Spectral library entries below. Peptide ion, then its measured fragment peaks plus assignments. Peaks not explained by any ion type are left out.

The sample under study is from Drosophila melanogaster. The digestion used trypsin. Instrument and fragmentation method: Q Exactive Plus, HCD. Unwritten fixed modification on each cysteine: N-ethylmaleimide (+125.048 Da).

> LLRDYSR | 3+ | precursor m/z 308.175
86.097 : 707 <imm L/I>; 112.087 : 23 <imm R-NH3>; 136.076 : 36 <imm Y>;
158.093 : 15 <y1-NH3+>; 175.119 : 38 <y1+>; 199.181 : 39 <a2+>;
262.151 : 32 <y2+>; 340.161 : 20 <y5-NH3++>; 348.675 : 204 <y5++>;
385.220 : 25 <LRD internal>; 396.212 : 28 <y6-H2O++>; 396.703 : 31 <y6-NH3++>;
405.217 : 999 <y6++>; 425.214 : 32 <y3+>; 540.242 : 27 <y4+>;
679.318 : 10 <y5-NH3+>
Est. probability: 0.99

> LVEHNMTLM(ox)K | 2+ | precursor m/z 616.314
86.097 : 570 <imm L/I>; 102.056 : 43 <imm E>; 110.072 : 245 <imm H>;
129.103 : 398 <y1-H2O+>; 130.087 : 132 <y1-NH3+>; 147.113 : 319 <y1+>;
185.165 : 670 <a2+>; 213.160 : 403 <b2+>; 230.150 : 102 <y2-CH4SO+>;
249.099 : 46 <EH-H2O internal>; 267.109 : 102 <EH internal>; 276.138 : 63 <y2-H2O+>;
294.149 : 246 <y2+>; 342.202 : 47 <b3+>; 407.233 : 76 <y3+>;
413.716 : 101 <y7-CH4SO++>; 444.282 : 32 <y4-CH4SO+>; 445.715 : 323 <y7++>;
451.267 : 46 <a4+>; 478.238 : 103 <y8-CH4SO++>; 479.264 : 70 <b4+>;
501.231 : 285 <y8-H2O++>; 508.280 : 85 <y4+>; 510.237 : 305 <y8++>;
527.772 : 94 <y9-CH4SO++>; 559.771 : 202 <y9++>; 584.314 : 999 <precursor-CH4SO++>;
593.305 : 55 <b5+>; 607.307 : 92 <precursor-H2O++>; 639.321 : 70 <y5+>;
689.365 : 94 <y6-CH4SO+>; 724.347 : 56 <b6+>; 753.365 : 219 <y6+>;
807.382 : 68 <b7-H2O+>; 825.393 : 91 <b7+>; 826.427 : 87 <y7-CH4SO+>;
890.423 : 188 <y7+>; 920.468 : 63 <b8-H2O+>; 938.477 : 149 <b8+>;
955.467 : 155 <y8-CH4SO+>; 1001.455 : 40 <y8-H2O+>; 1019.464 : 256 <y8+>;
1085.514 : 68 <b9+>
Est. probability: 0.99

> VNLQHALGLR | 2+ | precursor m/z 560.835
84.045 : 32 <imm Q-NH3>; 86.097 : 917 <imm L/I>; 101.071 : 93 <imm Q>;
110.072 : 144 <imm H>; 158.093 : 34 <y1-NH3+>; 175.119 : 311 <y1+>;
186.124 : 76 <a2+>; 197.092 : 114 <b2-NH3+>; 200.139 : 70 <NL-CO internal>;
214.119 : 999 <b2+>; 228.134 : 60 <NL internal>; 242.150 : 76 <LQ internal>;
299.208 : 37 <a3+>; 327.203 : 363 <b3+>; 333.706 : 274 <y6++>;
345.224 : 227 <y3+>; 356.193 : 47 <NLQ internal>; 379.209 : 36 <LQH internal>;
389.222 : 103 <y7-NH3++>; 397.736 : 102 <y7++>; 438.234 : 29 <b4-NH3+>;
454.277 : 460 <y8++>; 455.258 : 38 <b4+>; 458.309 : 213 <y4+>;
502.786 : 100 <y9-NH3++>; 511.299 : 513 <y9++>; 529.346 : 445 <y5+>;
551.828 : 69 <precursor-H2O++>; 552.321 : 253 <precursor-NH3++>; 564.323 : 63 <a5+>;
592.320 : 73 <b5+>; 663.357 : 58 <b6+>; 666.405 : 902 <y6+>;
776.439 : 58 <b7+>; 777.432 : 125 <y7-NH3+>; 794.464 : 466 <y7+>;
833.461 : 36 <b8+>; 907.549 : 296 <y8+>
Est. probability: 0.99

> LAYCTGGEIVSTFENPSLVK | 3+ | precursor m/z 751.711
157.134 : 186 <a2+>; 169.097 : 49 <VS-H2O internal>; 173.129 : 57 <SL-CO internal>;
185.129 : 285 <b2+>; 185.165 : 97 <IV-CO internal>; 187.072 : 50 <GE internal>;
187.108 : 139 <VS internal>; 201.124 : 96 <SL internal>; 207.113 : 167 <AY-CO internal>;
213.160 : 91 <IV internal>; 215.140 : 71 <y4-NH3++>; 221.129 : 130 <TF-CO internal>;
235.109 : 76 <AY internal>; 243.134 : 53 <EI internal>; 244.093 : 77 <EN internal>;
246.182 : 121 <y2+>; 249.124 : 96 <TF internal>; 277.119 : 111 <FE internal>;
298.176 : 71 <PSL internal>; 300.156 : 52 <GEI internal>; 345.141 : 52 <TGGE internal>;
348.192 : 87 <b3+>; 397.245 : 50 <PSLV internal>; 467.257 : 124 <y8++>;
508.776 : 66 <y9-H2O++>; 517.780 : 49 <y9++>; 543.351 : 436 <y5+>;
657.394 : 391 <y6+>; 768.425 : 52 <y7-H2O+>; 786.437 : 777 <y7+>;
791.340 : 56 <b7+>; 892.385 : 99 <a8+>; 902.370 : 122 <b8-H2O+>;
920.383 : 686 <b8+>; 933.506 : 686 <y8+>; 1015.453 : 91 <b9-H2O+>;
1033.467 : 545 <b9+>; 1034.555 : 375 <y9+>; 1103.573 : 49 <y10-H2O+>;
1121.586 : 999 <y10+>; 1132.534 : 100 <b10+>; 1201.564 : 51 <b11-H2O+>;
1220.654 : 207 <y11+>
Est. probability: 0.99